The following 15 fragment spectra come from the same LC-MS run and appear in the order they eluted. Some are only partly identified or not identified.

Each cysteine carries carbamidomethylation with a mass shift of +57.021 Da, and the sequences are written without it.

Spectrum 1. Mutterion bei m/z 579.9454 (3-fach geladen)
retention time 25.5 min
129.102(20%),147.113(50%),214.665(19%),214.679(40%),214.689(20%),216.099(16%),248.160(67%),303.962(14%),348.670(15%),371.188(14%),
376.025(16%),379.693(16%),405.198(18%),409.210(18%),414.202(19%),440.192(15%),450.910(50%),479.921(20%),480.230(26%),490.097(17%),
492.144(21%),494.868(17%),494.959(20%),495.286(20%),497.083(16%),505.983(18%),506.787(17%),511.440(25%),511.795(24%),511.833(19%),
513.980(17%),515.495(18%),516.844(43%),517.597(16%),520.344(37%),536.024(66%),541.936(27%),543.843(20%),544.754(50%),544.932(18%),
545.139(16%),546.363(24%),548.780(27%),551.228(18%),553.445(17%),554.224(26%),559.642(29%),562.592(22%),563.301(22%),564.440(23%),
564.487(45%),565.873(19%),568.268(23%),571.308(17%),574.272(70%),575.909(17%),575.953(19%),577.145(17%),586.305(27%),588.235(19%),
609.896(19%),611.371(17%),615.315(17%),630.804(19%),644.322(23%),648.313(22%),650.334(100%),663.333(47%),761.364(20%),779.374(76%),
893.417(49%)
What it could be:
1. KREENTSNESTDVTK	0.99
Intensity explained: 31%
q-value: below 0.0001
Peak labels:
| m/z | ion |
|---|---|
| 147.11 | y1 +K |
| 248.16 | y2 +T |
| 563.30 | y5 +TDV |
| 650.33 | y6 +S |
| 779.37 | y7 +E |
| 893.42 | y8 +N |
| 379.69 | b6++ |
| 480.23 | b8++ +SN |
| 544.75 | b9++ +E |
| 129.10 | y1-H2O |
| 761.36 | y7-H2O |
| 414.20 | b7-H2O++ |
| 574.27 | parent-NH3+++ |

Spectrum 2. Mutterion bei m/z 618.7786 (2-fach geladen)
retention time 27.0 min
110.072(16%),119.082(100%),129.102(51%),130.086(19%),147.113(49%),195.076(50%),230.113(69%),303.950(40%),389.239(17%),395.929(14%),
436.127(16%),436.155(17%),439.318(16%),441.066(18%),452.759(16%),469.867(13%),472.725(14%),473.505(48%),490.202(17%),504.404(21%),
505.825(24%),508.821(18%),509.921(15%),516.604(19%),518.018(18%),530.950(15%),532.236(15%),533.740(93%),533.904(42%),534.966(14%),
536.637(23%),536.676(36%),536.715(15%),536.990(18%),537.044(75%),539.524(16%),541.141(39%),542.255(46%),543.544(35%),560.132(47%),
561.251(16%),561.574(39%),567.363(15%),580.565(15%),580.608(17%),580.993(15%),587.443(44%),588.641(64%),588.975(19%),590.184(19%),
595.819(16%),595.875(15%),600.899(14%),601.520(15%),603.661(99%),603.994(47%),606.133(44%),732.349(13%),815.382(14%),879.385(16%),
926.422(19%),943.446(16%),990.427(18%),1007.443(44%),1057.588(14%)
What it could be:
1. TQQM(ox)NNDLEK	0.90
Intensity explained: 16%
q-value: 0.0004
Peak labels:
| m/z | ion |
|---|---|
| 147.11 | y1 +K |
| 389.24 | y3 +LE |
| 732.35 | y6 +NND |
| 879.39 | y7 +M(ox) |
| 1007.44 | y8 +Q |
| 230.11 | b2 +TQ |
| 129.10 | y1-H2O |
| 130.09 | y1-NH3 |
| 815.38 | y7-CH4SO |
| 943.45 | y8-CH4SO |

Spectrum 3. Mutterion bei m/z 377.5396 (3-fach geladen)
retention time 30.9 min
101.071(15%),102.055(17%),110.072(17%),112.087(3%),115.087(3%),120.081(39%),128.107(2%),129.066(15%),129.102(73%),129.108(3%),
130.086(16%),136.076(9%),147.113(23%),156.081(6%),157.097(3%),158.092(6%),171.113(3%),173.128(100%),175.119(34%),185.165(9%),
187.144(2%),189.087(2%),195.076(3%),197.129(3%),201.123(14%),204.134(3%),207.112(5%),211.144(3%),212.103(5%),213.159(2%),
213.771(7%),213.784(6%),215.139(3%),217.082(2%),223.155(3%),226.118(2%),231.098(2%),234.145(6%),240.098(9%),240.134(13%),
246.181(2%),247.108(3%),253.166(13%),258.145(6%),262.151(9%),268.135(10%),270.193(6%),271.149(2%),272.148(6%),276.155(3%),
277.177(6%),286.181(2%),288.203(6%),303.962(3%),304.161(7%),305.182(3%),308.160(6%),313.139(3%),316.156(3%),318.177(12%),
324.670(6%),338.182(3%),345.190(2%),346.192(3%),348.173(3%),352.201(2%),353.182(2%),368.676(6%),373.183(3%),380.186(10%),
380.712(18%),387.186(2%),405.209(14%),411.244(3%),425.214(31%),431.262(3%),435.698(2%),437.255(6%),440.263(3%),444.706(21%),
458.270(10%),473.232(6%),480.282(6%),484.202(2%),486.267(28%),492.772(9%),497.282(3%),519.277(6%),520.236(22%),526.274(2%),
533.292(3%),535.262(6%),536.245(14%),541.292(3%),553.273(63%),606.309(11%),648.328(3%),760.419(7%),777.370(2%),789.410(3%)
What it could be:
1. EQLGAVKEEK	0.90
Intensity explained: 22%
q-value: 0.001
Peak labels:
| m/z | ion |
|---|---|
| 147.11 | y1 +K |
| 276.16 | y2 +E |
| 533.29 | y4 +KE |
| 352.20 | y6++ +AV |
| 760.42 | y7 +G |
| 380.71 | y7++ |
| 437.26 | y8++ +L |
| 129.10 | y1-H2O |
| 130.09 | y1-NH3 |
| 258.15 | y2-H2O |
| 387.19 | y3-H2O |
| 492.77 | y9-NH3++ |
| 240.10 | b2-H2O |
| 353.18 | b3-H2O |
| 102.06 | a1 |
| 101.07 | immonium Q |
Probably co-isolated: LRSELEEKDTER (4+), giving y1 175.12, b2 270.19, y2 304.16, y3 405.21, b4 486.27, y4 520.24, y5 648.33, y6 777.37

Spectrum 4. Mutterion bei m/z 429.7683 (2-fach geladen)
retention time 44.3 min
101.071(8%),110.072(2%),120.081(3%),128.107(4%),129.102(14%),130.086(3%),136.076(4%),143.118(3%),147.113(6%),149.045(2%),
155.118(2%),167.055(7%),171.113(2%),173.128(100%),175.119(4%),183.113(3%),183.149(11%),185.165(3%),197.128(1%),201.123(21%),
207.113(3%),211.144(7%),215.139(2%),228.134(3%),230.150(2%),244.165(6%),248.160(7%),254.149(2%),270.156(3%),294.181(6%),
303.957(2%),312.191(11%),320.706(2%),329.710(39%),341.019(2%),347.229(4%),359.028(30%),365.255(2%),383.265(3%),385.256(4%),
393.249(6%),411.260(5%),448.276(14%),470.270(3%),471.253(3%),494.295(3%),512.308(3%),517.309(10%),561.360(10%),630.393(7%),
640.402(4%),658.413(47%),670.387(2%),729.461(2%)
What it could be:
1. TVPLTVTK	0.99
Intensity explained: 72%
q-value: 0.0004
Peak labels:
| m/z | ion |
|---|---|
| 147.11 | y1 +K |
| 248.16 | y2 +T |
| 347.23 | y3 +V |
| 448.28 | y4 +T |
| 561.36 | y5 +L |
| 658.41 | y6 +P |
| 329.71 | y6++ |
| 201.12 | b2 +TV |
| 411.26 | b4 +PL |
| 512.31 | b5 +T |
| 129.10 | y1-H2O |
| 130.09 | y1-NH3 |
| 230.15 | y2-H2O |
| 640.40 | y6-H2O |
| 320.71 | y6-H2O++ |
| 183.11 | b2-H2O |
| 393.25 | b4-H2O |
| 494.30 | b5-H2O |
| 173.13 | a2 |
| 383.27 | a4 |
| 183.15 | internal PL-CO |
| 197.13 | internal VP |
| 211.14 | internal PL |
| 215.14 | internal LT |
| 294.18 | internal PLT-H2O |
| 312.19 | internal PLT |

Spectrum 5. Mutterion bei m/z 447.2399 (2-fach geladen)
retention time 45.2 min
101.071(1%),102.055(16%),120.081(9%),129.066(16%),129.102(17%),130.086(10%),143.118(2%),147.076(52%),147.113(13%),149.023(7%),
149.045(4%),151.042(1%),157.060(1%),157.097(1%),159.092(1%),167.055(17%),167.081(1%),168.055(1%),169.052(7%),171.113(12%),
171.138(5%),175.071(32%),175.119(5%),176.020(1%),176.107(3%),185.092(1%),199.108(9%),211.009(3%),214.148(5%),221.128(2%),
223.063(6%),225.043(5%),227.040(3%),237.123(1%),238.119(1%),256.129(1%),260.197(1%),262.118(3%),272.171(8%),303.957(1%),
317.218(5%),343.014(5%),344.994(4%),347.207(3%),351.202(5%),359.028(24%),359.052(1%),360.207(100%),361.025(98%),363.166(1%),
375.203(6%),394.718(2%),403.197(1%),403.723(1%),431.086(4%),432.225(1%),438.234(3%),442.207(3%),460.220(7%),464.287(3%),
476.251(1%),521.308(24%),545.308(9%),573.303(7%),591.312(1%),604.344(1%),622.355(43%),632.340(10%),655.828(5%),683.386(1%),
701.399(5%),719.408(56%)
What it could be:
1. SSPTGFGIK	0.99
Intensity explained: 60%
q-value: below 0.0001
Peak labels:
| m/z | ion |
|---|---|
| 147.11 | y1 +K |
| 260.20 | y2 +I |
| 317.22 | y3 +G |
| 464.29 | y4 +F |
| 521.31 | y5 +G |
| 622.36 | y6 +T |
| 719.41 | y7 +P |
| 360.21 | y7++ |
| 403.72 | y8++ +S |
| 175.07 | b2 +SS |
| 129.10 | y1-H2O |
| 130.09 | y1-NH3 |
| 604.34 | y6-H2O |
| 701.40 | y7-H2O |
| 351.20 | y7-H2O++ |
| 394.72 | y8-H2O++ |
| 157.06 | b2-H2O |
| 147.08 | a2 |
| 438.23 | parent-H2O++ |
| 143.12 | internal GI-CO |
| 157.10 | internal SP-CO |
| 167.08 | internal SP-H2O |
| 171.11 | internal GI |
| 185.09 | internal SP |
| 199.11 | internal PT |
| 238.12 | internal PTG-H2O |
| 256.13 | internal PTG |
| 262.12 | internal GFG |
| 363.17 | internal TGFG |
| 375.20 | internal GFGI |
| 403.20 | internal PTGF |
| 460.22 | internal PTGFG |
| 573.30 | internal PTGFGI |
| 120.08 | immonium F |

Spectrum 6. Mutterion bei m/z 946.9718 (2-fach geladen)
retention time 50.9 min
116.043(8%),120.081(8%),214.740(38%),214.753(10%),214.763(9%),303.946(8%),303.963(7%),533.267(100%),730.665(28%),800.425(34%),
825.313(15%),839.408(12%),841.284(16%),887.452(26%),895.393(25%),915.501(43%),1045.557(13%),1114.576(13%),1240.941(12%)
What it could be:
1. FLQSSSEVQSPAVPSSSR	0.60
Peak labels:
| m/z | ion |
|---|---|
| 533.27 | y5 |
| 800.43 | y8 +PAV |
| 887.45 | y9 +S |
| 1114.58 | y11 +VQ |
| 120.08 | immonium F |

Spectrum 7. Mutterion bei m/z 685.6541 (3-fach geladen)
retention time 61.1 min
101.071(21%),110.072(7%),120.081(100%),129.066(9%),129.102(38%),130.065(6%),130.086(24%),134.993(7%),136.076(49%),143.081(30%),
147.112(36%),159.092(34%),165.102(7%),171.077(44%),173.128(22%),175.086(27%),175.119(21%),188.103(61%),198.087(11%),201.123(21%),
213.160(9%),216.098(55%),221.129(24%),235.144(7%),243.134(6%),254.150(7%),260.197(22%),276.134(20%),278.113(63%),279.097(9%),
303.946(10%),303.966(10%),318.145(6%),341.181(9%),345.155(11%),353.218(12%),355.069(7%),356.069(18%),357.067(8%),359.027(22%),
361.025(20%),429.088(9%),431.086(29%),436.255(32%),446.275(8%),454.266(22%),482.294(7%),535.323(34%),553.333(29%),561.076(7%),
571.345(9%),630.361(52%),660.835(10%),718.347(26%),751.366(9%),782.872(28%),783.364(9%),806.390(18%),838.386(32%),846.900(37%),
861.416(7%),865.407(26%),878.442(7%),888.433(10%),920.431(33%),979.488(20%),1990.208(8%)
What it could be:
1. NTFQEDGSGM(ox)KDVPSWLK	0.99
Intensity explained: 46%
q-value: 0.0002
Peak labels:
| m/z | ion |
|---|---|
| 147.11 | y1 +K |
| 260.20 | y2 +L |
| 446.28 | y3 +W |
| 630.36 | y5 +PS |
| 660.84 | y12++ |
| 718.35 | y13++ +D |
| 782.87 | y14++ +E |
| 846.90 | y15++ +Q |
| 920.43 | y16++ +F |
| 216.10 | b2 +NT |
| 129.10 | y1-H2O |
| 130.09 | y1-NH3 |
| 838.39 | y15-NH3++ |
| 888.43 | y16-CH4SO++ |
| 198.09 | b2-H2O |
| 345.16 | b3-H2O |
| 188.10 | a2 |
| 276.13 | internal FQ |
| 101.07 | immonium Q |
| 120.08 | immonium F |
| 159.09 | immonium W |

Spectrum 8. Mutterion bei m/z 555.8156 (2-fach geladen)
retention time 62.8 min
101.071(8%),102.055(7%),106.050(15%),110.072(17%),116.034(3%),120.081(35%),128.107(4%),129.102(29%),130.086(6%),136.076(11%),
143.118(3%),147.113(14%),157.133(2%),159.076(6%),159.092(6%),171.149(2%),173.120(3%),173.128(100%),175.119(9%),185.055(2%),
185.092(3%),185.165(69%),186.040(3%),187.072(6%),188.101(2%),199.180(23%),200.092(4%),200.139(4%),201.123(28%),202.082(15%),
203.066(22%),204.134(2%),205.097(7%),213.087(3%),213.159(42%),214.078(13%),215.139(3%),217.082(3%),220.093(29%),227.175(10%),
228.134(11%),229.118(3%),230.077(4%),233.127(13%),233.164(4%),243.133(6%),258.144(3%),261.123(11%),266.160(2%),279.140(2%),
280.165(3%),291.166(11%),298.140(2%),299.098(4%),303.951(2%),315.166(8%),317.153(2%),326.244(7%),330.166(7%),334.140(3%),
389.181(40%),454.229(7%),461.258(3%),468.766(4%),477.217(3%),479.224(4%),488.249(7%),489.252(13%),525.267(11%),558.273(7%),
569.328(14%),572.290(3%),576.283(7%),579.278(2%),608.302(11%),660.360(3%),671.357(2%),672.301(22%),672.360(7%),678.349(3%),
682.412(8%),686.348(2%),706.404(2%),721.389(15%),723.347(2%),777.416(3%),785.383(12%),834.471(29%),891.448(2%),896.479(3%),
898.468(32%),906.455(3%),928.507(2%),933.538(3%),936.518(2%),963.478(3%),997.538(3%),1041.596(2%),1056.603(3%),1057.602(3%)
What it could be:
1. IVLLM(ox)AYSGK	0.99
Intensity explained: 34%
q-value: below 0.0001
Peak labels:
| m/z | ion |
|---|---|
| 147.11 | y1 +K |
| 204.13 | y2 +G |
| 291.17 | y3 +S |
| 454.23 | y4 +Y |
| 525.27 | y5 +A |
| 672.30 | y6 +M(ox) |
| 785.38 | y7 +L |
| 898.47 | y8 +L |
| 997.54 | y9 +V |
| 213.16 | b2 +IV |
| 326.24 | b3 +L |
| 129.10 | y1-H2O |
| 130.09 | y1-NH3 |
| 608.30 | y6-CH4SO |
| 721.39 | y7-CH4SO |
| 834.47 | y8-CH4SO |
| 933.54 | y9-CH4SO |
| 185.17 | a2 |
| 136.08 | immonium Y |

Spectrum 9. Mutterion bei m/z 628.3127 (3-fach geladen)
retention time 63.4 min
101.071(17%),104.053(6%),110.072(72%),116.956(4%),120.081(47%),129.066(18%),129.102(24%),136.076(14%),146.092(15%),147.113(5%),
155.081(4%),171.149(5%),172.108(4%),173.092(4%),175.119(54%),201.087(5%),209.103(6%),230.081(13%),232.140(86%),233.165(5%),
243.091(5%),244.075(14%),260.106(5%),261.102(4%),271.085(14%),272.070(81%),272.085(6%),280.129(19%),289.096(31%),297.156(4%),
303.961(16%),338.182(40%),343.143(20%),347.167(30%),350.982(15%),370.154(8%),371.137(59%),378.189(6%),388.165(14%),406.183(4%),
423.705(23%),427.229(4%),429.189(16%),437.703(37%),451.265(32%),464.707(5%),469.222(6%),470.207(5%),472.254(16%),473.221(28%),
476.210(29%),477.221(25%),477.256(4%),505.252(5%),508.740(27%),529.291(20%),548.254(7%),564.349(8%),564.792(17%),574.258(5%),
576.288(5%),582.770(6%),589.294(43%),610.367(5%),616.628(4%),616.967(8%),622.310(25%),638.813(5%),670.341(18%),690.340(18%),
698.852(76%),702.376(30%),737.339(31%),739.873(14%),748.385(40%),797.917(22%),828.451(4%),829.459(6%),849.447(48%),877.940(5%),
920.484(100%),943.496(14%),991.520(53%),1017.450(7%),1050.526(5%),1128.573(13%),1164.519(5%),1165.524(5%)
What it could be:
1. QCVVGPNHAAFLLEDGR	0.99
Intensity explained: 72%
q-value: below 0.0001
Peak labels:
| m/z | ion |
|---|---|
| 175.12 | y1 +R |
| 232.14 | y2 +G |
| 347.17 | y3 +D |
| 476.21 | y4 +E |
| 589.29 | y5 +L |
| 702.38 | y6 +L |
| 849.45 | y7 +F |
| 920.48 | y8 +A |
| 991.52 | y9 +A |
| 1128.57 | y10 +H |
| 564.79 | y10++ |
| 670.34 | y12++ +PN |
| 698.85 | y13++ +G |
| 748.39 | y14++ +V |
| 797.92 | y15++ +V |
| 877.94 | y16++ +C |
| 289.10 | b2 +QC |
| 388.17 | b3 +V |
| 690.34 | y13-NH3++ |
| 739.87 | y14-NH3++ |
| 271.09 | b2-H2O |
| 272.07 | b2-NH3 |
| 370.15 | b3-H2O |
| 371.14 | b3-NH3 |
| 469.22 | b4-H2O |
| 470.21 | b4-NH3 |
| 737.34 | b7-H2O |
| 437.70 | b8-H2O++ |
| 473.22 | b9-H2O++ |
| 1017.45 | b10-NH3 |
| 508.74 | b10-H2O++ |
| 1164.52 | b11-NH3 |
| 582.77 | b11-NH3++ |
| 638.81 | b12-H2O++ |
| 101.07 | a1 |
| 261.10 | a2 |
| 622.31 | parent-H2O+++ |
| 155.08 | internal GP |
| 209.10 | internal HA |
| 260.11 | internal CV |
| 406.18 | internal GPNH |
| 110.07 | immonium H |
| 120.08 | immonium F |
| 1165.52 | b11-NH3 isotope |

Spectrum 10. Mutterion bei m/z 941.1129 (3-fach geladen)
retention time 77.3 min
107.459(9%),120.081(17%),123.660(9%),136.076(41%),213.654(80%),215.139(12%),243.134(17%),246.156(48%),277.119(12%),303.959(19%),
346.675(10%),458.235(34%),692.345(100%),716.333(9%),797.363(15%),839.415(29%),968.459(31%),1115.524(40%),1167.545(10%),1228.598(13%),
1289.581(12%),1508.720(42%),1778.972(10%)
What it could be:
1. LELCATRPEGTDSYIFEFPHPDAR	0.90
Intensity explained: 68%
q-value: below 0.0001
Peak labels:
| m/z | ion |
|---|---|
| 246.16 | y2 +AR |
| 458.24 | y4 +PD |
| 692.35 | y6 +PH |
| 346.68 | y6++ |
| 839.42 | y7 +F |
| 968.46 | y8 +E |
| 1115.52 | y9 +F |
| 243.13 | b2 +LE |
| 1228.60 | b11 |
| 797.36 | b14++ +DSY |
| 215.14 | a2 |
| 277.12 | internal FE |
| 120.08 | immonium F |
| 136.08 | immonium Y |

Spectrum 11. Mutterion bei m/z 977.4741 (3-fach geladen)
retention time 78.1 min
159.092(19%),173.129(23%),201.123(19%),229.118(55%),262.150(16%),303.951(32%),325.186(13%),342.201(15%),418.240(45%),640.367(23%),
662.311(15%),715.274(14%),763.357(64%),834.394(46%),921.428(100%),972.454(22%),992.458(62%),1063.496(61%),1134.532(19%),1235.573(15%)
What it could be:
1. EVLPLNITTPEETEETAAASATEDGVSR	0.90
Intensity explained: 86%
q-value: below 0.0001
Peak labels:
| m/z | ion |
|---|---|
| 262.15 | y2 +SR |
| 418.24 | y4 +GV |
| 662.31 | y6 +ED |
| 763.36 | y7 +T |
| 834.39 | y8 +A |
| 921.43 | y9 +S |
| 992.46 | y10 +A |
| 1063.50 | y11 +A |
| 1134.53 | y12 +A |
| 1235.57 | y13 +T |
| 229.12 | b2 +EV |
| 342.20 | b3 +L |
| 201.12 | a2 |
| 325.19 | internal PLN |
| 640.37 | internal PLNITT |
| 715.27 | internal PEETEE |

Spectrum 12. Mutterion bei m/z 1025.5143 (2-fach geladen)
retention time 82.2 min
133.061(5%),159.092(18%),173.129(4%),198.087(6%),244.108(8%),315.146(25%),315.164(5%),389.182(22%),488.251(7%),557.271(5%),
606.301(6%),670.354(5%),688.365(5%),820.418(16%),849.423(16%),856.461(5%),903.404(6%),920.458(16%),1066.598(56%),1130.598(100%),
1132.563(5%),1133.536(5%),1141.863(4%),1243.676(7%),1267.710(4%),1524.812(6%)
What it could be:
1. GWAFGSNSLPIAGSVGM(ox)GVAR	0.90
Intensity explained: 74%
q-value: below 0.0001
Peak labels:
| m/z | ion |
|---|---|
| 606.30 | y6 |
| 849.42 | y9 +GSV |
| 920.46 | y10 +A |
| 1130.60 | y12 +PI |
| 1243.68 | y13 +L |
| 244.11 | b2 +GW |
| 315.15 | b3 +A |
| 856.46 | y10-CH4SO |
| 1066.60 | y12-CH4SO |
| 1524.81 | y17-CH4SO |
| 903.40 | b9-NH3 |
| 315.16 | internal NSL |
| 159.09 | immonium W |

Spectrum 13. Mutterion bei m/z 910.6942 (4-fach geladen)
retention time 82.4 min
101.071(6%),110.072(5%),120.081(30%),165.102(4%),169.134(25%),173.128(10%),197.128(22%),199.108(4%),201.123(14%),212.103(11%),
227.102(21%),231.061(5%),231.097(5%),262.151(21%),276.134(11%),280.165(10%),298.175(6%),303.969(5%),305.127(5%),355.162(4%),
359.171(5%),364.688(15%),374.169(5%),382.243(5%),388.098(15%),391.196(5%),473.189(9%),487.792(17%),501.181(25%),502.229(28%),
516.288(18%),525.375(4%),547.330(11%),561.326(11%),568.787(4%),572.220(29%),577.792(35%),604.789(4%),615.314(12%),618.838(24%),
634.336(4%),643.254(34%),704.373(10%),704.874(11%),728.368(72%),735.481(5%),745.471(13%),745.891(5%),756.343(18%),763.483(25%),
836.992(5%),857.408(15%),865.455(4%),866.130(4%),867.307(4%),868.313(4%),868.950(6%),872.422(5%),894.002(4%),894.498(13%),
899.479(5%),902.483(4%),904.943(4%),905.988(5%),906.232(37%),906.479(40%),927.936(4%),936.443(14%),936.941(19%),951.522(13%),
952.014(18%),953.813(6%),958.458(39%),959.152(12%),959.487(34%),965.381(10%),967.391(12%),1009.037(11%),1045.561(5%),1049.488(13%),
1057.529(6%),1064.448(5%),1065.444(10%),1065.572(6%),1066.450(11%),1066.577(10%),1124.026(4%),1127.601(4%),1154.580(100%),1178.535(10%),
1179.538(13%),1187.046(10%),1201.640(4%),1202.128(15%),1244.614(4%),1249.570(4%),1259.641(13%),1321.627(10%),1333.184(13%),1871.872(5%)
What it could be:
1. SLPVHTSPQNM(ox)LM(ox)FQQPEFQLPVTEPDINNR	0.90
Intensity explained: 40%
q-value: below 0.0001
Peak labels:
| m/z | ion |
|---|---|
| 516.29 | y4 |
| 728.37 | y6 +PD |
| 364.69 | y6++ |
| 857.41 | y7 +E |
| 958.46 | y8 +T |
| 1057.53 | y9 +V |
| 1154.58 | y10 +P |
| 577.79 | y10++ |
| 634.34 | y11++ +L |
| 201.12 | b2 +SL |
| 298.18 | b3 +P |
| 604.79 | b11++ |
| 1871.87 | b16 |
| 936.44 | b16++ |
| 1049.49 | b18++ +PE |
| 1187.05 | b20++ +FQ |
| 568.79 | y10-H2O++ |
| 280.17 | b3-H2O |
| 704.37 | b7-H2O |
| 927.94 | b16-NH3++ |
| 1178.54 | b20-NH3++ |
| 173.13 | a2 |
| 355.16 | internal QPE |
| 374.17 | internal PEF |
| 502.23 | internal QPEF |
| 615.31 | internal PEFQL |
| 101.07 | immonium Q |
| 110.07 | immonium H |
| 120.08 | immonium F |
| 936.94 | b16++ isotope |

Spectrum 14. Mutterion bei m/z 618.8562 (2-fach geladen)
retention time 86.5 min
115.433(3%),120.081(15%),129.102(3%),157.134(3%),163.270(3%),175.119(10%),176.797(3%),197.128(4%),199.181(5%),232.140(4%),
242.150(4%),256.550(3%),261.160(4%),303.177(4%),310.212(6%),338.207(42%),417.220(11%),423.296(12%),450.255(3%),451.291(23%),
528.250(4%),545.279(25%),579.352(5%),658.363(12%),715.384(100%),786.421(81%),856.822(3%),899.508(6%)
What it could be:
1. (pyro)-QLLLAGLQNAGR	0.99
Intensity explained: 89%
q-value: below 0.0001
Peak labels:
| m/z | ion |
|---|---|
| 175.12 | y1 +R |
| 232.14 | y2 +G |
| 303.18 | y3 +A |
| 417.22 | y4 +N |
| 545.28 | y5 +Q |
| 658.36 | y6 +L |
| 715.38 | y7 +G |
| 786.42 | y8 +A |
| 899.51 | y9 +L |
| 450.26 | y9++ |
| 338.21 | b3 +(pyro)-QLL |
| 451.29 | b4 +L |
| 579.35 | b6 +AG |
| 528.25 | y5-NH3 |
| 197.13 | a2 |
| 310.21 | a3 |
| 423.30 | a4 |
| 242.15 | internal LQ |

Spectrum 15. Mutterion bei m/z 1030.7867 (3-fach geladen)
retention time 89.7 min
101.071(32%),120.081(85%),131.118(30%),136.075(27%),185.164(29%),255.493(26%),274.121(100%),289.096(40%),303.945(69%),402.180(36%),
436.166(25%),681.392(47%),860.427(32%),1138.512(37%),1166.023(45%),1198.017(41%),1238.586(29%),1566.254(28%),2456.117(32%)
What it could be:
1. ICQFFPSFCM(ox)LDYQVDYDNHALYK	0.60
Peak labels:
| m/z | ion |
|---|---|
| 860.43 | y7 |
| 1138.51 | y9 +DY |
| 1198.02 | y19++ |
| 274.12 | b2 +IC |
| 402.18 | b3 +Q |
| 1166.02 | y19-CH4SO++ |
| 289.10 | internal CQ |
| 436.17 | internal CQF |
| 101.07 | immonium Q |
| 120.08 | immonium F |
| 136.08 | immonium Y |

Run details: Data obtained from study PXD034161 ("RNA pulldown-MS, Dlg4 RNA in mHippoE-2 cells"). Organism: Mus musculus. Experimental condition: strain: mHippoE-2; material: hippocampal cell line lysate; extract: RNA pulldown, streptavidin-agarose, biotin elution. Digestion of the proteins employed trypsin. Source instrument: Q Exactive HF.